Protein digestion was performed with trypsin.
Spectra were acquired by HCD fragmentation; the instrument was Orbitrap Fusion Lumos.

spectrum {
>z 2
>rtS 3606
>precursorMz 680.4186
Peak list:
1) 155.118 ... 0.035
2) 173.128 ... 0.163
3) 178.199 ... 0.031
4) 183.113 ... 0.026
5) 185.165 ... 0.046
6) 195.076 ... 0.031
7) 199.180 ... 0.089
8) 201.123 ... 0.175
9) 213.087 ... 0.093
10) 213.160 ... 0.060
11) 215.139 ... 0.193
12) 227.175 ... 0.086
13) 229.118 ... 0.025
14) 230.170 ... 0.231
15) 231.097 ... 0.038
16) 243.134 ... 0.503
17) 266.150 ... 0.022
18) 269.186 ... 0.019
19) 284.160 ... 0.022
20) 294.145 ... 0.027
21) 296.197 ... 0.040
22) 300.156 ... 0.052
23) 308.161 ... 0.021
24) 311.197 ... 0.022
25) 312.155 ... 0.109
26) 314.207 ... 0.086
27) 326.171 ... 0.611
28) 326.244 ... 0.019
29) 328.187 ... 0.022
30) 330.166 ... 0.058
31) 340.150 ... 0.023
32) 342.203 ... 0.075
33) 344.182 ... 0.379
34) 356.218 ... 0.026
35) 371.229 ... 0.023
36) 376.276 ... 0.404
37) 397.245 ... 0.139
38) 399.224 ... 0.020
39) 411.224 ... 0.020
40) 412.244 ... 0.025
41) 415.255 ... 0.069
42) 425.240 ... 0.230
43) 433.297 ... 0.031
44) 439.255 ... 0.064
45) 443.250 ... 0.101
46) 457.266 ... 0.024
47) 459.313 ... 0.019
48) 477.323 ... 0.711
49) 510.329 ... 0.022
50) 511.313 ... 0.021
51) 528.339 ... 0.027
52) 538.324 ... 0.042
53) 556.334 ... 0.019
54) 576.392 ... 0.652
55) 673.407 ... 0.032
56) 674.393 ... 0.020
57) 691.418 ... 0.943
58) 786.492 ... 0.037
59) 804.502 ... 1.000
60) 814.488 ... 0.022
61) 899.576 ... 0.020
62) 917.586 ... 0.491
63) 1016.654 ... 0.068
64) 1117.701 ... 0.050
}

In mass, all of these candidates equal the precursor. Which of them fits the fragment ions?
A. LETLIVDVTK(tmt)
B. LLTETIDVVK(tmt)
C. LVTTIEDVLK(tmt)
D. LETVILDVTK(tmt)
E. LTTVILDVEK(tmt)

The answer is D. The b and y ions that match come to 9 for A, 3 for B, 5 for C, 12 for D and 4 for E.

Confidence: firm
Fragment annotation: internal-TV-CO at 173.128; internal-TV-H2O at 183.113; internal-VI-CO at 185.165; internal-IL-CO at 199.180; internal-TV at 201.123; internal-ET-H2O at 213.087; internal-VI at 213.160; a2 at 215.139; internal-IL at 227.175; internal-LD at 229.118; cleaved tag at 230.170; internal-ET at 231.097; b2 at 243.134; internal-TVI-H2O at 296.197; internal-ETV-H2O at 312.155; internal-TVI at 314.207; b3-H2O at 326.171; internal-VIL at 326.244; internal-LDV at 328.187; internal-ETV at 330.166; internal-ILD at 342.203; b3 at 344.182; y1 at 376.276; a4 at 415.255; b4-H2O at 425.240; b4 at 443.250; y2-H2O at 459.313; y2 at 477.323; a5 at 528.339; b5-H2O at 538.324; b5 at 556.334; y3 at 576.392; y4-H2O at 673.407; y4-NH3 at 674.393; y4 at 691.418; y5-H2O at 786.492; y5 at 804.502; y6-H2O at 899.576; y6 at 917.586; y7 at 1016.654; y8 at 1117.701